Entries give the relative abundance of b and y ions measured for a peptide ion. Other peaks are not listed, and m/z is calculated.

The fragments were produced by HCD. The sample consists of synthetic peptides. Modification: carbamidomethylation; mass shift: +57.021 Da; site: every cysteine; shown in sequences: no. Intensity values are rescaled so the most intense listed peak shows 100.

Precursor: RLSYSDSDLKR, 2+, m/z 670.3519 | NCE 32
175.12 100 y1
303.21 5 y2
357.22 3 b3
416.30 81 y3
607.32 4 b5
618.36 54 y5
722.35 61 b6
820.42 3 y7
924.41 87 b8
983.48 4 y8
1037.49 15 b9
1070.51 15 y9
1165.58 42 b10
1183.60 17 y10

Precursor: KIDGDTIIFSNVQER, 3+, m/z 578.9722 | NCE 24
175.12 4 y1
266.15 2 y4++
304.16 7 y2
366.69 5 y6++
372.20 5 b7++
428.74 10 b8++
432.22 28 y3
440.22 23 y7++
496.76 6 y8++
502.28 5 b9++
529.26 2 b5
531.29 17 y4
545.79 4 b10++
630.31 24 b6
645.33 27 y5
652.35 5 b12++
732.36 63 y6
743.39 100 b7
856.48 55 b8
879.43 75 y7
992.52 15 y8
1003.55 8 b9
1090.58 2 b10
1204.62 4 b11

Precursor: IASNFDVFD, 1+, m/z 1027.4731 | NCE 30
185.13 60 b2
272.16 23 b3
281.11 38 y2
380.18 6 y3
386.20 28 b4
533.27 59 b5
648.30 100 b6
747.37 34 b7

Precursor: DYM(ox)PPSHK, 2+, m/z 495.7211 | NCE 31
147.11 9 y1
279.10 17 b2
284.17 3 y2
356.68 12 y6++
426.13 14 b3
468.26 14 y4
565.31 100 y5
712.34 13 y6

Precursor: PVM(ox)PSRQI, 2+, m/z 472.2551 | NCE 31
197.13 38 b2
300.68 3 y5++
344.16 23 b3
374.19 6 y6++
406.71 2 b7++
423.73 1 y7++
503.29 3 y4
600.35 100 y5
747.38 48 y6
846.45 13 y7

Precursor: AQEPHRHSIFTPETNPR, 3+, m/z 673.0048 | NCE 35
175.12 10 y1
200.10 92 b2
272.17 25 y2
308.66 2 y5++
329.15 21 b3
357.18 31 y6++
386.21 6 y3
407.71 4 y7++
428.71 16 b7++
472.23 53 b8++
487.26 41 y4
528.77 12 b9++
563.26 3 b5
602.30 6 b10++
616.30 19 y5
652.83 2 b11++
713.36 100 y6
719.36 12 b6
727.88 6 y12++
796.41 5 y13++
814.41 26 y7
816.40 4 b14++
844.93 29 y14++
856.42 4 b7
873.42 1 b15++
909.46 7 y15++
943.45 5 b8
961.47 34 y8
1056.53 3 b9
1074.56 7 y9
1161.59 5 y10
1203.60 2 b10
1298.65 3 y11

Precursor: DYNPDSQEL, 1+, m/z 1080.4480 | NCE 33
132.10 10 y1
261.14 8 y2
279.10 40 b2
389.20 9 y3
393.14 39 b3
476.24 6 y4
490.19 4 b4
605.22 7 b5
688.31 100 y6
692.25 10 b6
820.31 6 b7
949.35 4 b8

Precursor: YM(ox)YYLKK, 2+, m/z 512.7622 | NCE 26
147.11 25 y1
275.21 16 y2
311.11 30 b2
357.71 1 y5++
388.29 9 y3
431.23 18 y6++
474.17 16 b3
551.36 16 y4
637.23 10 b4
714.42 100 y5
750.32 8 b5
861.45 24 y6
878.41 2 b6

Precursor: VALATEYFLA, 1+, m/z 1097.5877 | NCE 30
171.11 42 b2
284.20 100 b3
355.23 84 b4
585.32 94 b6
748.39 73 b7
895.46 51 b8

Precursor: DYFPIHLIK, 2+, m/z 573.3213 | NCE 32
147.11 9 y1
260.20 4 y2
279.10 62 b2
360.74 29 y6++
373.28 6 y3
426.17 3 b3
434.28 24 y7++
510.34 20 y4
623.42 9 y5
720.48 100 y6
773.36 2 b6
867.55 27 y7
886.45 3 b7
999.53 2 b8

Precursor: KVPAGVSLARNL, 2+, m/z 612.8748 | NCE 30
228.17 13 b2
402.25 2 y3
473.28 4 y4
499.29 100 y10++
548.83 9 y11++
586.37 3 y5
673.40 19 y6
772.47 3 y7
829.49 20 y8
900.53 11 y9
997.58 73 y10
1096.65 4 y11

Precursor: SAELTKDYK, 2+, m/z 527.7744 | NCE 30
147.11 30 y1
159.08 46 b2
277.15 2 y4++
288.12 36 b3
310.18 100 y2
384.22 3 y6++
401.20 8 b4
425.20 14 y3
448.74 17 y7++
484.26 17 y8++
502.25 5 b5
553.30 8 y4
654.35 35 y5
745.37 60 b7
767.43 34 y6
896.47 34 y7
908.44 3 b8